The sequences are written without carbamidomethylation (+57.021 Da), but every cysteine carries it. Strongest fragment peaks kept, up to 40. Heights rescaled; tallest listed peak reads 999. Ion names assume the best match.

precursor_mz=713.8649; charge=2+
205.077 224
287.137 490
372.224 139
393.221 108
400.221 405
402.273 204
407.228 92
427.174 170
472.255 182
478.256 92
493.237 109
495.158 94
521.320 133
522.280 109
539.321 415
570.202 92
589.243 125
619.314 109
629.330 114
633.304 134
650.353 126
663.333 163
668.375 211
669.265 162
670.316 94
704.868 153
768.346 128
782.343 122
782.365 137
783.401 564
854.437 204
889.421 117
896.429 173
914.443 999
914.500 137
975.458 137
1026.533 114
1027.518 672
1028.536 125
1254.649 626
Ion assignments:
  402.27 y4
  668.38 y6 +EH
  783.40 y7 +D
  914.44 y8 +M
  1027.52 y9 +L
  1254.65 y11 +NL
  287.14 b3 +TAN
  400.22 b4 +L
  896.43 y8-H2O
  619.31 y11-NH3^2
  372.22 a4
  704.87 parent-H2O^2
Likeliest peptide: TANLLMDEHGVVK
Estimated confidence: 0.99
Modifications: none
Elemental formula: C61H103N17O20S
Theoretical neutral mass: 1425.7286 Da
Precursor neutral mass: 1425.715 Da

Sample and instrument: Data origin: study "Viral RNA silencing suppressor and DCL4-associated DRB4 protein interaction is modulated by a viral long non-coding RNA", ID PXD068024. Derived from Nicotiana benthamiana. Enzymatic digestion was performed using trypsin.